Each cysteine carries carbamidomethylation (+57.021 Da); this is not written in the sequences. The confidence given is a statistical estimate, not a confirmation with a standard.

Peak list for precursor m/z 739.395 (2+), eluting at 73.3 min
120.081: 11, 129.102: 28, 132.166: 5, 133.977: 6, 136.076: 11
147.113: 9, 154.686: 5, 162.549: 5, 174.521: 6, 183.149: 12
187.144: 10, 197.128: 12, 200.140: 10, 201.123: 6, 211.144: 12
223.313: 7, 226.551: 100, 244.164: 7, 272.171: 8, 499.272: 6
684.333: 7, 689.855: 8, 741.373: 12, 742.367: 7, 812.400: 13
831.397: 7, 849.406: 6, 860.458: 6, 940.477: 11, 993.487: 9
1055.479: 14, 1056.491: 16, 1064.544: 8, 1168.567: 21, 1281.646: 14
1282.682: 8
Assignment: VPLLDQAGPEWPR - very strong, 99%
PTMs: none; Theoretical neutral mass: 1476.7725 Da; Share of listed intensity explained: 31%; Bond coverage: 9 of 12; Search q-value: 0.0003; Neutral mass: 1476.775 Da; Residues the ladder does not order: P9-W11, P12-R13
Assignments: 197.128 is b2 | 272.171 is y2 | 684.333 is y5 | 689.855 is y12²⁺ | 741.373 is y6 | 812.400 is y7 | 940.477 is y8 | 1055.479 is y9 | 1056.491 is y9 iso1 | 1168.567 is y10 | 1281.646 is y11

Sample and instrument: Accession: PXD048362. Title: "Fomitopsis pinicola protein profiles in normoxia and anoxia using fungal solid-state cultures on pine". Sample species: Fomitopsis pinicola. Cleaved with trypsin. The instrument used was Orbitrap Exploris 480.